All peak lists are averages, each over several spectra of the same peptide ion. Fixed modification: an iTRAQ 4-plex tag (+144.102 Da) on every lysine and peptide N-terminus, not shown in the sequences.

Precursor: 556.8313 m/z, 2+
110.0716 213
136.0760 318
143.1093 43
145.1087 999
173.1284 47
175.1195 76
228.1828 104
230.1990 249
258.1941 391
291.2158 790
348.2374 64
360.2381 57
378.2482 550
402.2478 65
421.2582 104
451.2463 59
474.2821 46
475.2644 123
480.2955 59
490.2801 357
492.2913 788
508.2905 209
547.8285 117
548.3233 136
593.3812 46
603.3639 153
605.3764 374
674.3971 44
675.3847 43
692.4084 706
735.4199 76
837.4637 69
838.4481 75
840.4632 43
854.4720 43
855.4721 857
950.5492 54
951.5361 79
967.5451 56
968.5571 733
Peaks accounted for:
291.22  y1
378.25  y2
492.29  y3
605.38  y4
692.41  y5
855.47  y6
258.19  b1
421.26  b2
508.29  b3
735.42  b5
360.24  y2-18
474.28  y3-18
475.26  y3-17
674.40  y5-18
675.38  y5-17
837.46  y6-18
838.45  y6-17
490.28  b3-18
603.36  b4-18
230.20  a1
480.30  a3
547.83  precursor-18^2
548.32  precursor-17^2
136.08  imm. Y
145.11  tag ion
Leading candidate: LYSINSK, 0.99
Modifications: only the fixed ones | Chemical formula: C45[13C]6H85N11[15N]2O14 | Calculated mass: 1111.6481 Da | Explained intensity: 82% | Backbone bonds with an ion: 6 of 6

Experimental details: Origin (species): Plasmodium falciparum. The technique used to fragment the peptides was HCD.